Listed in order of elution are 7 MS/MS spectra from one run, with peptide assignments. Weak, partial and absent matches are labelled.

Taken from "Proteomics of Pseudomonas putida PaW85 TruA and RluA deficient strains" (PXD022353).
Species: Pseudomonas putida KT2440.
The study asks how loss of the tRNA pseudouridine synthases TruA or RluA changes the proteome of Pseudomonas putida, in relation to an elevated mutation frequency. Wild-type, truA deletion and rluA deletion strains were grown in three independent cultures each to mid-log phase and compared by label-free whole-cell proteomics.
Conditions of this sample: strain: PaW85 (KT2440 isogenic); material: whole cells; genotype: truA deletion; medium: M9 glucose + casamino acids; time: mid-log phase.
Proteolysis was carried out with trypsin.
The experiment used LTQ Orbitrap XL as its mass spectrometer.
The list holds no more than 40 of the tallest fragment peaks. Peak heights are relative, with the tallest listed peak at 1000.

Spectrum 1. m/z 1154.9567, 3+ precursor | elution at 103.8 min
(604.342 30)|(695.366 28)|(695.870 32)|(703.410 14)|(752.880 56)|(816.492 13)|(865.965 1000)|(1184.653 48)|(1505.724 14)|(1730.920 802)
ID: SGVPTVPGSDGPLPEDEEVALAIARDVGYPVIIK as its M+2 isotope
Assignment confidence: very low, 20%
Not ruled out: LNGHFGAGRAVVGTALPTALAVADGLVNTTPVGM[Oxidation]AK (very low, 10%)
More than one sequence is compatible with the scan.
Precursor neutral mass: 3461.848 Da (M+2 peak)
Assigned peaks (first sequence):
(604.342 30) n/a|(695.366 28) b8|(695.870 32) n/a|(703.410 14) n/a|(752.880 56) n/a|(816.492 13) n/a|(865.965 1000) n/a|(1184.653 48) n/a|(1505.724 14) b16|(1730.920 802) precursor^2

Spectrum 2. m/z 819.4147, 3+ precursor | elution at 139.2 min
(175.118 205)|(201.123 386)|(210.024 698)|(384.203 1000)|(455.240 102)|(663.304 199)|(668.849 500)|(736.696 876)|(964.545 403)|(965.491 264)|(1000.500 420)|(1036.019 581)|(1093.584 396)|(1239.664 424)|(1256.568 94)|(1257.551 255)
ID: VFHAAFSTEDQKEGMAAFIAKR as its M+2 isotope
Assignment confidence: low, 60%
Precursor neutral mass: 2455.222 Da (M+2 peak)
Assigned peaks:
(175.118 205) y1|(201.123 386) n/a|(210.024 698) n/a|(384.203 1000) b3|(455.240 102) b4|(663.304 199) n/a|(668.849 500) n/a|(736.696 876) y20^3|(964.545 403) y9|(965.491 264) n/a|(1000.500 420) y18^2|(1036.019 581) y19^2|(1093.584 396) y10|(1239.664 424) n/a|(1256.568 94) n/a|(1257.551 255) n/a

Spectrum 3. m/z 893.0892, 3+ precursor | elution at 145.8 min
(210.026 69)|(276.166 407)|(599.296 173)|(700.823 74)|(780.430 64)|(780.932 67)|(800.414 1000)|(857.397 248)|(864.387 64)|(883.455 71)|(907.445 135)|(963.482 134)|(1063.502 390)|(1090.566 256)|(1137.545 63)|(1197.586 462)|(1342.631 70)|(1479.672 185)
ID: ASASSFGQQVEAISPNLDRPDDDTR as its M+1 isotope
Assignment confidence: low, 60%
Not ruled out: FRVPDAGSYWYHPHVSSSEELGR as its M+1 isotope (very low, 10%)
More than one sequence is compatible with the scan.
Precursor neutral mass: 2676.246 Da (M+1 peak)
Assigned peaks (first sequence):
(210.026 69) n/a|(276.166 407) y2|(599.296 173) n/a|(700.823 74) y12^2|(780.430 64) n/a|(780.932 67) n/a|(800.414 1000) n/a|(857.397 248) y15^2|(864.387 64) b9|(883.455 71) n/a|(907.445 135) n/a|(963.482 134) n/a|(1063.502 390) y19^2|(1090.566 256) n/a|(1137.545 63) n/a|(1197.586 462) n/a|(1342.631 70) n/a|(1479.672 185) n/a

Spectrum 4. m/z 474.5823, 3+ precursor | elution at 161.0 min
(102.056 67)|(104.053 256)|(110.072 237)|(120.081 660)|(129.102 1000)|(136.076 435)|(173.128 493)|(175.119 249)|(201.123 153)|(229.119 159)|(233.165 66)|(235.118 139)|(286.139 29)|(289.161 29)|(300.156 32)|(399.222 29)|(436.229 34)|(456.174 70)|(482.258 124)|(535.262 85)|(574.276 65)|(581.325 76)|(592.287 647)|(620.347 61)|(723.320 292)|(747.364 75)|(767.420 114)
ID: LDAVVTVMGTVC[Carbamidomethyl]R as its M+1 isotope
Assignment confidence: very high, 99%
Calculated mass: 1419.7214 Da; Precursor neutral mass: 1420.725 Da (M+1 peak)
Assigned peaks:
(102.056 67) n/a|(104.053 256) immonium M|(110.072 237) n/a|(120.081 660) n/a|(129.102 1000) n/a|(136.076 435) n/a|(173.128 493) n/a|(175.119 249) y1|(201.123 153) a2|(229.119 159) b2|(233.165 66) n/a|(235.118 139) n/a|(286.139 29) int(DAV)|(289.161 29) n/a|(300.156 32) b3|(399.222 29) b4|(436.229 34) n/a|(456.174 70) n/a|(482.258 124) n/a|(535.262 85) y4|(574.276 65) y5-18|(581.325 76) b6-18|(592.287 647) y5|(620.347 61) n/a|(723.320 292) y6|(747.364 75) n/a|(767.420 114) n/a

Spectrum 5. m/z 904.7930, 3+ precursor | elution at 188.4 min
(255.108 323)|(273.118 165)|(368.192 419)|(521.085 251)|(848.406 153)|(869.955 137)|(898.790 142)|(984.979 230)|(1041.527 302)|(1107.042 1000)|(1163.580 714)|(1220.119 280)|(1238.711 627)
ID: NGTLIMIDDERILEHLSEEEKAR as its M+1 isotope
Assignment confidence: low, 50%
Not ruled out: NGTLIMIDDERILEHLTDEEKAR as its M+1 isotope (very low, 35%)
More than one sequence is compatible with the scan.
Precursor neutral mass: 2711.357 Da (M+1 peak)
Assigned peaks (first sequence):
(255.108 323) b3-18|(273.118 165) b3|(368.192 419) b4-18|(521.085 251) n/a|(848.406 153) y7|(869.955 137) y14^2|(898.790 142) n/a|(984.979 230) y16^2|(1041.527 302) y17^2|(1107.042 1000) y18^2|(1163.580 714) y19^2|(1220.119 280) y20^2|(1238.711 627) n/a

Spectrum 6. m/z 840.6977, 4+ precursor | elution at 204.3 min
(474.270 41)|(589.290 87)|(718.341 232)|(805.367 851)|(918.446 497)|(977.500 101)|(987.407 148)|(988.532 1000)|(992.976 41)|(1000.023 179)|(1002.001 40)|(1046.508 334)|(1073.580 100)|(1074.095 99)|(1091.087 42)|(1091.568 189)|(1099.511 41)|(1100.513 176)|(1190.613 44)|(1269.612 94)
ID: AGVSAPIVGASKPAHLDDALGALSLQLSEDEVAR as its M+2 isotope
Assignment confidence: low, 60%
Precursor neutral mass: 3358.762 Da (M+2 peak)
Assigned peaks:
(474.270 41) y4|(589.290 87) y5|(718.341 232) y6|(805.367 851) y7|(918.446 497) y8|(977.500 101) n/a|(987.407 148) n/a|(988.532 1000) n/a|(992.976 41) n/a|(1000.023 179) b22^2|(1002.001 40) n/a|(1046.508 334) y9|(1073.580 100) n/a|(1074.095 99) n/a|(1091.087 42) b24-18^2|(1091.568 189) b24-17^2|(1099.511 41) n/a|(1100.513 176) n/a|(1190.613 44) n/a|(1269.612 94) n/a

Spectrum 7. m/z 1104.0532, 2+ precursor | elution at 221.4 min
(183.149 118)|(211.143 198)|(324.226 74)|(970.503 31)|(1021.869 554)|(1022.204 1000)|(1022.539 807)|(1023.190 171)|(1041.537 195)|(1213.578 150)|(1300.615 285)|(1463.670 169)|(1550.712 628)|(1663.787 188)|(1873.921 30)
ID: SVFPIISYSGN[Deamidated]AALEYVGYR
Assignment confidence: high, 90%
Calculated mass: 2206.0946 Da; Precursor neutral mass: 2206.092 Da
Assigned peaks:
(183.149 118) n/a|(211.143 198) n/a|(324.226 74) int(PII)|(970.503 31) y8|(1021.869 554) n/a|(1022.204 1000) n/a|(1022.539 807) n/a|(1023.190 171) n/a|(1041.537 195) y9|(1213.578 150) y11|(1300.615 285) y12|(1463.670 169) y13|(1550.712 628) y14|(1663.787 188) y15|(1873.921 30) y17